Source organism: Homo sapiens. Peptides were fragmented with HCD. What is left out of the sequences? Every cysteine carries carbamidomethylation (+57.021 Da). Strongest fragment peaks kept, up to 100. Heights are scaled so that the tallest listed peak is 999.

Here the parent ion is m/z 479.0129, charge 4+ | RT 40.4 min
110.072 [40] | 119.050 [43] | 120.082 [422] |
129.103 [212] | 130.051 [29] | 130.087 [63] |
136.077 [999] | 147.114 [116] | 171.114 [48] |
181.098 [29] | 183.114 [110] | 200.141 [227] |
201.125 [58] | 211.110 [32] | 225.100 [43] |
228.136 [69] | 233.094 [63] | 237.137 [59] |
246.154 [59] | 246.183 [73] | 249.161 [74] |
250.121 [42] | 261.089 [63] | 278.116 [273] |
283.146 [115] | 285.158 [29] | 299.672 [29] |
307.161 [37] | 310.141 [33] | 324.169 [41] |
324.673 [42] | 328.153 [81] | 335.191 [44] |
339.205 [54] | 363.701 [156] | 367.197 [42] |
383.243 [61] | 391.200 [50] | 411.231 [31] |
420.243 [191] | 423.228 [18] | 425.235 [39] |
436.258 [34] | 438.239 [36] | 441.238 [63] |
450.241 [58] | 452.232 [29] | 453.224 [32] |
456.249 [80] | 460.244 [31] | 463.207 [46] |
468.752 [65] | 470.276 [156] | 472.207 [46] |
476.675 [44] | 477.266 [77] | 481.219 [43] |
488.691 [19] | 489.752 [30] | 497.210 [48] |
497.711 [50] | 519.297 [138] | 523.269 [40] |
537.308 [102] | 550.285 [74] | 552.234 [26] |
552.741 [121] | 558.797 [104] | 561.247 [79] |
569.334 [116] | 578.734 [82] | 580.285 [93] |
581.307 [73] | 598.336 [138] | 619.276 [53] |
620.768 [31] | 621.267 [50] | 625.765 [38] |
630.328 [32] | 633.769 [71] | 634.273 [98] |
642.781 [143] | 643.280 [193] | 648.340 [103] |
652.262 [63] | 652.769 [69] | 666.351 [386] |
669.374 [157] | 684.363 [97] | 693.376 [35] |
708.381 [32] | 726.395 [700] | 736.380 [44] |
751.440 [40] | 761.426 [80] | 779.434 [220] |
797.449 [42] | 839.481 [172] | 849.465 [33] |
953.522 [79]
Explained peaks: 147.114: y1; 246.183: y2; 383.243: y3; 470.276: y4; 598.336: y5; 299.672: y5^2; 669.374: y6; 335.191: y6^2; 726.395: y7; 363.701: y7^2; 839.481: y8; 420.243: y8^2; 953.522: y9; 477.266: y9^2; 558.797: y10^2; 684.363: b6; 797.449: b7; 129.103: y1-H2O; 130.087: y1-NH3; 581.307: y5-NH3; 708.381: y7-H2O; 468.752: y9-NH3^2; 550.285: y10-NH3^2; 211.110: b2-H2O; 339.205: b3-H2O; 436.258: b4-H2O; 537.308: b5-H2O; 666.351: b6-H2O; 779.434: b7-H2O; 201.125: a2; 171.114: int. LG; 200.141: int. NL-CO; 225.100: int. SH; 228.136: int. NL; 237.137: int. HV; 250.121: int. YN-CO; 278.116: int. YN; 285.158: int. NLG; 310.141: int. PTE-H2O; 324.169: int. SHV; 328.153: int. PTE; 391.200: int. IYN; 441.238: int. PTEI; 452.232: int. QSHV; 456.249: int. KPTE; 110.072: Imm-H; 136.077: Imm-Y
Best candidate: EVKPTEIYNLGAQSHVK
Confidence in the match: 0.99
Modifications: none
Elemental formula: C85H137N23O27
Monoisotopic mass: 1912.0054 Da
Error: +8.9 ppm
Share of listed intensity explained: 63%
Cleavages seen: 11 of 16
Precursor neutral mass: 1912.022 Da
Order taken from the database: E1-E6